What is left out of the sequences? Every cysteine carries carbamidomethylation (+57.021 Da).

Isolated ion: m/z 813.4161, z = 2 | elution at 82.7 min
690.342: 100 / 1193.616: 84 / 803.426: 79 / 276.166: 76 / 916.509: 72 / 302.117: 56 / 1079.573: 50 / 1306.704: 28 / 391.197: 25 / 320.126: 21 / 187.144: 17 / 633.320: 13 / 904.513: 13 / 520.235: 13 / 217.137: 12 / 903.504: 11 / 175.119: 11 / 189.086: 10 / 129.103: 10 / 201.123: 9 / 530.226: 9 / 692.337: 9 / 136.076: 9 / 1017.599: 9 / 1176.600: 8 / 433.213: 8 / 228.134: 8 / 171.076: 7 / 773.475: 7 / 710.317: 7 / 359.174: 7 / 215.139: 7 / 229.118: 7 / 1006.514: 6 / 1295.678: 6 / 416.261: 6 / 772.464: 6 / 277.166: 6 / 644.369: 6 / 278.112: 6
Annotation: 175.119: y1, 276.166: y2, 391.197: y3, 520.235: y4, 633.320: y5, 690.342: y6, 803.426: y7, 916.509: y8, 1079.573: y9, 1193.616: y10, 1306.704: y11, 189.086: b2, 320.126: b3, 433.213: b4, 710.317: b6, 171.076: b2-H2O, 302.117: b3-H2O, 530.226: b5-NH3, 228.134: int(IN), 278.112: int(NY), 359.174: int(MIN), 136.076: immonium Y
Shortlist:
* STMINYLLGLEDTR: 0.99
Formula: C70H116N18O24S
Precursor error: +2.8 ppm
Intensity explained: 82%
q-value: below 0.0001
From protein: Sarcalumenin (Srl, Q7TQ48)
Taxon: Mus musculus
Order not shown by the fragments: S1-T2

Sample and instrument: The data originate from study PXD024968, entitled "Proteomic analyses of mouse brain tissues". The sample under study is from Mus musculus. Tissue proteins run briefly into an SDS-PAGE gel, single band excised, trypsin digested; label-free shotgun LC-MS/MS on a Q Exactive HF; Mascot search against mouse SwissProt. The protease here was trypsin. The mass spectrometer used was Q Exactive HF, with HCD as the fragmentation method.